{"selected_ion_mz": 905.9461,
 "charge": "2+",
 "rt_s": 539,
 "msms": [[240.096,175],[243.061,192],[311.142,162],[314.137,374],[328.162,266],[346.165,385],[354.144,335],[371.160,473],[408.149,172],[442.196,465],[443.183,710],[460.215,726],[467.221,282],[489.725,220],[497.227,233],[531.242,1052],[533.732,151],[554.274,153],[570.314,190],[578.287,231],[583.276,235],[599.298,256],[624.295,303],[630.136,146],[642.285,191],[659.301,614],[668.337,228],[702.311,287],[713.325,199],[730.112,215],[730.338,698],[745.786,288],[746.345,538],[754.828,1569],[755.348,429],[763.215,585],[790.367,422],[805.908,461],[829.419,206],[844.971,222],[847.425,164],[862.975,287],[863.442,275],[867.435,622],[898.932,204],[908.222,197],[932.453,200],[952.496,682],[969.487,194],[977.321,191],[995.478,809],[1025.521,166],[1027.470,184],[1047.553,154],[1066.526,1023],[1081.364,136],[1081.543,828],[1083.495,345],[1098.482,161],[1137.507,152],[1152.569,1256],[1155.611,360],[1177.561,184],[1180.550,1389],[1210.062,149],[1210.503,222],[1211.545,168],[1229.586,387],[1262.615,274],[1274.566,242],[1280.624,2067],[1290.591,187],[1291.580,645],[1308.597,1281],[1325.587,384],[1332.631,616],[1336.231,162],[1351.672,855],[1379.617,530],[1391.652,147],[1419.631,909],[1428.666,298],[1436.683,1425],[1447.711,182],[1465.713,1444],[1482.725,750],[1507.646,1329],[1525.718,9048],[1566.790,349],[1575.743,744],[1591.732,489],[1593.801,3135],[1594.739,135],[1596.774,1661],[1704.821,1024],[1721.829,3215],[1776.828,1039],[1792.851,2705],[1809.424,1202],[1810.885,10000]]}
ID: LTAPPGSKEAEAQANQQA (very high)
Modifications: none
Theoretical neutral mass: 1809.8857 Da
Precursor error: -4.4 ppm
Share of listed intensity explained: 57%
Cleavages seen: 12 of 17
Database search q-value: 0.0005
Measured neutral mass: 1809.878 Da
Annotation:
mz,ion
1810.885,p
1525.718,y15
1721.829,b17
1593.801,b16
1280.624,b13
1596.774,y16
1465.713,b15
1152.569,b12
531.242,y5
1704.821,b17-NH3
1351.672,b14
1081.543,b11
1575.743,b16-H2O
460.215,y4
443.183,y4-NH3
730.338,y7
952.496,b10
659.301,y6
790.367,y16-NH3(2+)
346.165,y3
1428.666,y14
863.442,b9-H2O
1262.615,b13-H2O
1274.566,y12
713.325,y7-NH3
642.285,y6-NH3
1447.711,b15-H2O

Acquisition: The sample under study is from Mus musculus. Dialysate: collected in capillaries, C18 ZipTip cleanup. Tissue: three-step extraction (water, acidified acetone, 0.25% formic acid). nanoElute C18 column (75 µm x 150 mm), 0.1% formic acid/acetonitrile gradient, timsTOF Pro, DDA-PASEF or PRM-PASEF. The experiment did not involve protease digestion of the sample. MS used: timsTOF Pro.